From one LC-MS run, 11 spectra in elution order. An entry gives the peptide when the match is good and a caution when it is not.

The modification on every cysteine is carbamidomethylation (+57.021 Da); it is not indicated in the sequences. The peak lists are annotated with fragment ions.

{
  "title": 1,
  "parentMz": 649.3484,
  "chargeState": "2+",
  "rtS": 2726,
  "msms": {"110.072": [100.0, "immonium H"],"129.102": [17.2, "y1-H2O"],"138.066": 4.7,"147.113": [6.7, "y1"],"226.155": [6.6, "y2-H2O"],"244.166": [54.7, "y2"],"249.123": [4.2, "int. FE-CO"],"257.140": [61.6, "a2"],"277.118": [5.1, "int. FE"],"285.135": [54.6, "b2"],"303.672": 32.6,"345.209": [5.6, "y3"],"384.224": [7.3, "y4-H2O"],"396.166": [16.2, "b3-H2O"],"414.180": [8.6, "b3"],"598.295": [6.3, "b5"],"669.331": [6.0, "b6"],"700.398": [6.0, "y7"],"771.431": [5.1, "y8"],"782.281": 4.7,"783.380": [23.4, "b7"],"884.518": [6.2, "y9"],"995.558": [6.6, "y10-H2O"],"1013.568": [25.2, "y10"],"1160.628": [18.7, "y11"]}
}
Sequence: HFELAANIGTPK (prob. 99%)
Calculated monoisotopic mass: 1296.6826 Da
Order not shown by the fragments: I8-G9

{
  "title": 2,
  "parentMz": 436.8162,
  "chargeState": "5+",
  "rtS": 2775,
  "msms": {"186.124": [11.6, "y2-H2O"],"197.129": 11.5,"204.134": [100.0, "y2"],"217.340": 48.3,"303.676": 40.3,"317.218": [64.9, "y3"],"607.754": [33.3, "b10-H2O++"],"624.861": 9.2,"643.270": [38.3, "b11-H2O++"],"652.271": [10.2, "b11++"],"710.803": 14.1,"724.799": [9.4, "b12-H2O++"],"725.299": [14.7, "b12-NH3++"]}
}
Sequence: EINDYHHAHDAYLNAVIGK (prob. 60%); else something unlisted (prob. 40%)

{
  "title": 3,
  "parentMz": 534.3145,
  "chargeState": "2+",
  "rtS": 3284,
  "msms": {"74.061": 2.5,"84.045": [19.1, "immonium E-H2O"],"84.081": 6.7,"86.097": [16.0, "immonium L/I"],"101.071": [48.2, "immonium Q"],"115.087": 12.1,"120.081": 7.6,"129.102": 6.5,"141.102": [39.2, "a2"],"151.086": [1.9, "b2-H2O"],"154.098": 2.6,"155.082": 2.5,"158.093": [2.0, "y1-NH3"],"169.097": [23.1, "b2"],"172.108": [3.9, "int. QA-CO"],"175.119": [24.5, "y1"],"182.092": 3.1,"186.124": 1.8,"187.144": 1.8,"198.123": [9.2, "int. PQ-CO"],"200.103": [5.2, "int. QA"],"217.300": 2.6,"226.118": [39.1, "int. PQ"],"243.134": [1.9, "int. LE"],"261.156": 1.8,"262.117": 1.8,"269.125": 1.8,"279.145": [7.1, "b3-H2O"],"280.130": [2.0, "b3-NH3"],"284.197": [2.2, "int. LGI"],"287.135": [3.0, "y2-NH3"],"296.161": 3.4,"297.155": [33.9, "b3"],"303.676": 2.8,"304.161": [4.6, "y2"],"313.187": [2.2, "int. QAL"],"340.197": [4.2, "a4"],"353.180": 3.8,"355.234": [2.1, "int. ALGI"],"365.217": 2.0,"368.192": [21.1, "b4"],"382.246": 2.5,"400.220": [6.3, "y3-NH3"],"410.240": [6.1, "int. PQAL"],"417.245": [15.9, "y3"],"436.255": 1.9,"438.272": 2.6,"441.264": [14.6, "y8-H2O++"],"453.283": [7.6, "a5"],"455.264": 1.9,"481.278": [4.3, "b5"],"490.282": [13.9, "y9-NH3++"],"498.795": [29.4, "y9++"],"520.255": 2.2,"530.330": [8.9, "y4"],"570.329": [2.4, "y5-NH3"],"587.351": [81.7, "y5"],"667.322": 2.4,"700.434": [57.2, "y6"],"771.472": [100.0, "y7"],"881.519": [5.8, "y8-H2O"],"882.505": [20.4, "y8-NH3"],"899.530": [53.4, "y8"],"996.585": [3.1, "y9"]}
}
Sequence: APQALGILER (prob. 99%)
Calculated monoisotopic mass: 1066.6135 Da
Order not shown by the fragments: none

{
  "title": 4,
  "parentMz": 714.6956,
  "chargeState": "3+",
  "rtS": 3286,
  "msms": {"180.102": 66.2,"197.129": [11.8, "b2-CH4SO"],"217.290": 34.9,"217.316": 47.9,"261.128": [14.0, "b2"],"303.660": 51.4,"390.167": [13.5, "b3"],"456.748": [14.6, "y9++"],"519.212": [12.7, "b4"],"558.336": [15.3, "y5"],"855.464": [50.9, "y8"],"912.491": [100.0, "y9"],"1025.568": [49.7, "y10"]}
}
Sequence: LM(+15.99)EELEEAGVIGPAEGTKPR (prob. 90%)
Calculated monoisotopic mass: 2141.0674 Da
Order not shown by the fragments: L1-M2, L5-V10, P13-E15, G16-R20

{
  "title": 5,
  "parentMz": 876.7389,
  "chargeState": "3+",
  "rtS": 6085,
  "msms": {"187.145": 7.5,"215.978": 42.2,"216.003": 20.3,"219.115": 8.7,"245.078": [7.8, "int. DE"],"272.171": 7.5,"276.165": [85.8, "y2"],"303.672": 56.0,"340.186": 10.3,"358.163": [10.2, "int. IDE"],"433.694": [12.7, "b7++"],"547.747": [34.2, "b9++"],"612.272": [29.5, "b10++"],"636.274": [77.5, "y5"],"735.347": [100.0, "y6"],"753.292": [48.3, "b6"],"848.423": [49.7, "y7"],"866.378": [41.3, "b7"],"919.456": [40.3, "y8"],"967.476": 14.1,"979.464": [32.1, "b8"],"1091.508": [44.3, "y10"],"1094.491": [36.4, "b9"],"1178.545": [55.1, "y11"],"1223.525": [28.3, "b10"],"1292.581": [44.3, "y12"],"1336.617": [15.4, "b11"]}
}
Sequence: DTHFDHIIDELNSGDALVMNDTR (prob. 99%)
Calculated monoisotopic mass: 2627.1922 Da
Order not shown by the fragments: D1-H6, G14-D15, M19-D21, T22-R23

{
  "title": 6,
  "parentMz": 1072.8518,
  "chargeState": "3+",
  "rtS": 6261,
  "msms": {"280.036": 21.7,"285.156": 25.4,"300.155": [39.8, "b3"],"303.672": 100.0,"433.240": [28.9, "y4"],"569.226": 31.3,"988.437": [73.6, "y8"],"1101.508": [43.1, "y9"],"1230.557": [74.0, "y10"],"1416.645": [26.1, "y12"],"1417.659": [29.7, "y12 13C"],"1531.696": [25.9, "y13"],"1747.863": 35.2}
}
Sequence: GELLTTYLNQVPNNQDSVELDNYYTGQK (prob. 90%)
Calculated monoisotopic mass: 3215.5259 Da
Order not shown by the fragments: G1-L3, L4-Q15, S17-V18, D21-Y24, T25-K28

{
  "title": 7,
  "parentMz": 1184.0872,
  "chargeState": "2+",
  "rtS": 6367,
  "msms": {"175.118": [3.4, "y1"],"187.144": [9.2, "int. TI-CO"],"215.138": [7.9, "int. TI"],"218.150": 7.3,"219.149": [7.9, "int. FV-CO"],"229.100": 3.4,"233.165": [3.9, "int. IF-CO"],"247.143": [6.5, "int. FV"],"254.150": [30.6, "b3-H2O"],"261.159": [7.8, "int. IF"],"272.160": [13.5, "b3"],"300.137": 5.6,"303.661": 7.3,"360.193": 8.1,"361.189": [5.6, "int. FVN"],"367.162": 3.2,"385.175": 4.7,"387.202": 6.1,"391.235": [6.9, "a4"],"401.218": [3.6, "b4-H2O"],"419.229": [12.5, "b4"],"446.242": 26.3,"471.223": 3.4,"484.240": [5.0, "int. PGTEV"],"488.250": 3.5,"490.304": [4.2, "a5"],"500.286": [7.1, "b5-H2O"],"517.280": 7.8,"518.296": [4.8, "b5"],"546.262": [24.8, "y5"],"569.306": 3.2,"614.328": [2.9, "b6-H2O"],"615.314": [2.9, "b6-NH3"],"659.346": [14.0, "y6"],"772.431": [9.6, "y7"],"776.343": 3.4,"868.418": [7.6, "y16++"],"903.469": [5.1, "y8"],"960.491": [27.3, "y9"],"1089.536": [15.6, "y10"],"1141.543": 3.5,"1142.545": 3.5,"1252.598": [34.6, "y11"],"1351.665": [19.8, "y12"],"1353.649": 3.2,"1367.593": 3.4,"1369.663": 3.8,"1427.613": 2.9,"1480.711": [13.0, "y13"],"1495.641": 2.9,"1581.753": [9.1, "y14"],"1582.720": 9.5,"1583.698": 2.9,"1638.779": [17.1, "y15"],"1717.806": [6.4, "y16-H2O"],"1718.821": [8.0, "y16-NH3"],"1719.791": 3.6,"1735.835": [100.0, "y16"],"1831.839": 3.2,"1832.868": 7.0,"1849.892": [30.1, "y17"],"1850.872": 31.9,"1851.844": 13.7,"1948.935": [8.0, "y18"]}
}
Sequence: GTIFVNPGTEVYEGMIIGENAR (prob. 99%)
Calculated monoisotopic mass: 2366.1576 Da
Order not shown by the fragments: G1-I3, G18-A21

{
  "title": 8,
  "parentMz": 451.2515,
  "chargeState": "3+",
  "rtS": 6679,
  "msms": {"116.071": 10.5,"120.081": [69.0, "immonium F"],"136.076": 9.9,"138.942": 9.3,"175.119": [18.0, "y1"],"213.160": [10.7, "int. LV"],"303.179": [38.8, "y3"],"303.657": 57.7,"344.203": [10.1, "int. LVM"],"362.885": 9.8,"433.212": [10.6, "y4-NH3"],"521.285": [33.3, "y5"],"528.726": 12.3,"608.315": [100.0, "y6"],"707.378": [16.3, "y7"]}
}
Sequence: STLVMLVSAFAGR (prob. 90%)
Calculated monoisotopic mass: 1350.7330 Da
Order not shown by the fragments: S1-L6, A9-F10, A11-G12

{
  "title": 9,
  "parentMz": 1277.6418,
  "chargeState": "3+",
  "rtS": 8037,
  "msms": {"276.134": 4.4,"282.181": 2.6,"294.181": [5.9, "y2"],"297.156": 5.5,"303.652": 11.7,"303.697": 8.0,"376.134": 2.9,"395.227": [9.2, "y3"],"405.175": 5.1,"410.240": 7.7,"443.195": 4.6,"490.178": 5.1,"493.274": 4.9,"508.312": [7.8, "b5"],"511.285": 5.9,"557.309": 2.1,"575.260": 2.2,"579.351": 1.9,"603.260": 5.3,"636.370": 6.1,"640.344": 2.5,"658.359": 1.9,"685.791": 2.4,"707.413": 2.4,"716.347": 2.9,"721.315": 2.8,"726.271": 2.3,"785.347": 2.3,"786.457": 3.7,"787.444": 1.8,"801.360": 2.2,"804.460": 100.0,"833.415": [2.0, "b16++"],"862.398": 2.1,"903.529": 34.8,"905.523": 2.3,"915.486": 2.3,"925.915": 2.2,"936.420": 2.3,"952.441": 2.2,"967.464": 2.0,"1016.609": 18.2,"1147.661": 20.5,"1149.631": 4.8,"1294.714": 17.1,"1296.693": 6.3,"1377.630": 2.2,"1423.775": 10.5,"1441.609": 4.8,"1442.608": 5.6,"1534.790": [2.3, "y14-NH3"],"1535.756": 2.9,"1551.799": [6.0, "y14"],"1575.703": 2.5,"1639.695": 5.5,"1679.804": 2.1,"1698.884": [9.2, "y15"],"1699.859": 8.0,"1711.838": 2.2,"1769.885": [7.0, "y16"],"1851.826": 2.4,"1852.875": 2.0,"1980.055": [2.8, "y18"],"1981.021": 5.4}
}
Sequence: VLPTPMM(+15.99)NIINGGSHSDAPIAFQEFM(+15.99)IVPAGAPTFK (prob. 30%); else VLPTPM(+15.99)MNIINGGSHSDAPIAFQEFM(+15.99)IVPAGAPTFK (prob. 25%); else something unlisted (prob. 45%)

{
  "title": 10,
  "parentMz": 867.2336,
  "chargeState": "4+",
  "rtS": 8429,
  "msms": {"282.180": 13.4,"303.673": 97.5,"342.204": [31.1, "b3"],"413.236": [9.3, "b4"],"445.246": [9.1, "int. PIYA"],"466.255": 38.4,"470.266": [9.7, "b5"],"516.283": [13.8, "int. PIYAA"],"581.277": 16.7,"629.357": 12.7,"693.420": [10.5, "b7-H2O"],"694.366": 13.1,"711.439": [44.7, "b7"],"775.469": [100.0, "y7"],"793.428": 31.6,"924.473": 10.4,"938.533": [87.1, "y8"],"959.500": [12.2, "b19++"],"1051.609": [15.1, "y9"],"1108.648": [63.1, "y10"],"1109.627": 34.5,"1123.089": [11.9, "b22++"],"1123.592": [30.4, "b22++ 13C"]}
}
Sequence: DLLAGKLPNVFSDKFSGGALVDLGIYPIYAAIK (prob. 90%)
Calculated monoisotopic mass: 3464.8959 Da
Order not shown by the fragments: D1-L3, K6-L7, P8-A19, L20-D22, P27-K33

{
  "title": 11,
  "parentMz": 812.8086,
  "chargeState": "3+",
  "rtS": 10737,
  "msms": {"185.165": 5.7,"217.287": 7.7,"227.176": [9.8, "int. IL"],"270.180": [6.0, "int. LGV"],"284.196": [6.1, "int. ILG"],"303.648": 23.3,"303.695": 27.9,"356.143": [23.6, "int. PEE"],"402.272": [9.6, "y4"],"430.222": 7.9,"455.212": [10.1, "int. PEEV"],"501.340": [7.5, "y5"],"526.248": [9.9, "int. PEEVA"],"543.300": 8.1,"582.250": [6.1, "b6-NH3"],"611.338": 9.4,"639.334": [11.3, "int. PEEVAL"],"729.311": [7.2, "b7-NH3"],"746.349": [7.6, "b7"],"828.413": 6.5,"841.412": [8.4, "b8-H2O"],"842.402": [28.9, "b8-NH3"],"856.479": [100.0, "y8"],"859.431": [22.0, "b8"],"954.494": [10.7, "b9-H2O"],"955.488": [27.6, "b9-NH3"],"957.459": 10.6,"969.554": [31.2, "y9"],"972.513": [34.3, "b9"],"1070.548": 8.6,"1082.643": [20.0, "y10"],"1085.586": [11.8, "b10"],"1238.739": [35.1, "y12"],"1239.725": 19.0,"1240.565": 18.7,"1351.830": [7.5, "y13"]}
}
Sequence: QAGLNDFILILGVLLPEEVALAK (prob. 90%)
Calculated monoisotopic mass: 2435.4039 Da
Order not shown by the fragments: Q1-F7, G12-V13, P16-E18, A20-K23

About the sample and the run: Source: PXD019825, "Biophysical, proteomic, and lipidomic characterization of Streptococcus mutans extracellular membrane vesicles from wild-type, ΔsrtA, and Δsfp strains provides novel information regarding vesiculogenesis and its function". This one is from Streptococcus mutans serotype C. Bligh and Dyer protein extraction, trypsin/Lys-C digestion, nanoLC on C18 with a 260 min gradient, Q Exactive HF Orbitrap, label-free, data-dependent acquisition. Sample details: material: cytoplasmic membrane; medium: Terleckyj defined medium; genotype: wild type. Digestion: trypsin. The instrument in this experiment was Q Exactive HF.